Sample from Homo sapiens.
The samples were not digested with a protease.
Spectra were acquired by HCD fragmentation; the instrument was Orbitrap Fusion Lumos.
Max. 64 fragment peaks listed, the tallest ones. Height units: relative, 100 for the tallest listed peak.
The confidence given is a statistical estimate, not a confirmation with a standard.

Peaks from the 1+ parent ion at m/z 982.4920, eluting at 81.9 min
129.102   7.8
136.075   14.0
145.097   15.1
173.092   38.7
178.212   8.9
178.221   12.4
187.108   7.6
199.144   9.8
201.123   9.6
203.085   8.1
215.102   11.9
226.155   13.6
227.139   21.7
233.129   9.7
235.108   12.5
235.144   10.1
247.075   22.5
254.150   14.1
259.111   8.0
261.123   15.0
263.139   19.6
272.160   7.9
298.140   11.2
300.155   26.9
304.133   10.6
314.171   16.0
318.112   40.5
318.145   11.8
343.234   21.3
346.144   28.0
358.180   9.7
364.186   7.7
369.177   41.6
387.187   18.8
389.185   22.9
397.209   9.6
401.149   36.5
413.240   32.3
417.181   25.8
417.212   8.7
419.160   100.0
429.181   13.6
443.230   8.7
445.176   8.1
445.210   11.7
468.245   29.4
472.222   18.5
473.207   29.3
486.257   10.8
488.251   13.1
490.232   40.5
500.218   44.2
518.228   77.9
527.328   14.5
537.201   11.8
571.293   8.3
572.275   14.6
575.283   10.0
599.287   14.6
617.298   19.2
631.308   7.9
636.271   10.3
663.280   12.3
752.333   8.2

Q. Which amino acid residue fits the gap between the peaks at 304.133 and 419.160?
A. Taking the difference yields 115.027, in agreement with aspartate (D), residue mass 115.027.

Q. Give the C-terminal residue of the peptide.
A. L/I, that is, leucine or isoleucine.

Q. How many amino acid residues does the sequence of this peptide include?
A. 9 residues in total.

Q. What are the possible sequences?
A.
1. TAMDVVYAL, probability 99%

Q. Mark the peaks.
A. b4 419.160 | b5 518.228 | b5-H2O 500.218 | int(AMD) 318.112 | a5 490.232 | b2 173.092 | b4-H2O 401.149 | int(MDV) 346.144 | int(AMDV) 417.181 | b6 617.298 | int(DVV) 314.171 | a2 145.097 | b6-H2O 599.287 | immonium Y 136.075 | int(MDVV) 445.210 | b3 304.133

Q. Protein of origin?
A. Histone H4 (H4C1, P62805), residues 83 to 91.

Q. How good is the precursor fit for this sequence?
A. The error is +0.6 ppm relative to the theoretical m/z of 982.4914.

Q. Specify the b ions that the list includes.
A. b2, b3, b4, b5 and b6.

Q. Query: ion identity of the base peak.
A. Identity of m/z 419.160: b4 - the first 4 residues (TAMD), charge 1+.